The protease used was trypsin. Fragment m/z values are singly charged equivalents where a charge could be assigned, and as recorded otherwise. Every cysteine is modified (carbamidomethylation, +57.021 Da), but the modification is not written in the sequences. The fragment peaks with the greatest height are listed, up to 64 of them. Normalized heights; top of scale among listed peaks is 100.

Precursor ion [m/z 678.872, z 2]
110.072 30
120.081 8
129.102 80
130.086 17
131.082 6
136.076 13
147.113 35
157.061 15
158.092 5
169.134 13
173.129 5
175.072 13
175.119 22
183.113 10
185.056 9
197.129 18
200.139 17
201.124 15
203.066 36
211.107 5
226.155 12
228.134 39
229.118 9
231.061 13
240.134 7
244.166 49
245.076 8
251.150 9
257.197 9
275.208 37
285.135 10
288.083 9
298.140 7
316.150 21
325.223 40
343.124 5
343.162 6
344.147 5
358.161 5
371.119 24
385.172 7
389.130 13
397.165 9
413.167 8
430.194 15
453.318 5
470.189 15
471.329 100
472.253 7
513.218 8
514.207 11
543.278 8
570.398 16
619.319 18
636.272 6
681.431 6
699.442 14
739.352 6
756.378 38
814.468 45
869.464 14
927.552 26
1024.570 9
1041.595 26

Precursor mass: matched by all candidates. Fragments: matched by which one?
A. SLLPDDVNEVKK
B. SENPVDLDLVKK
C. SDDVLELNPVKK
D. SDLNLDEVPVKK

(D)
Matching b and y ions: 3 for A, 2 for B, 4 for C and 12 for D.

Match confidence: 99%
Fragment ions: y1-H2O at 129.102; y1-NH3 at 130.086; y1 at 147.113; a2 at 175.072; b2-H2O at 185.056; b2 at 203.066; y2-H2O at 257.197; y2 at 275.208; b3-H2O at 298.140; b3 at 316.150; PVK internal at 325.223; DLN internal at 343.162; DEV internal at 344.147; LDE internal at 358.161; b4-NH3 at 413.167; b4 at 430.194; y4-H2O at 453.318; y4 at 471.329; b5 at 543.278; y5 at 570.398; y6-H2O at 681.431; y6 at 699.442; y7 at 814.468; y8 at 927.552; y9-NH3 at 1024.570; y9 at 1041.595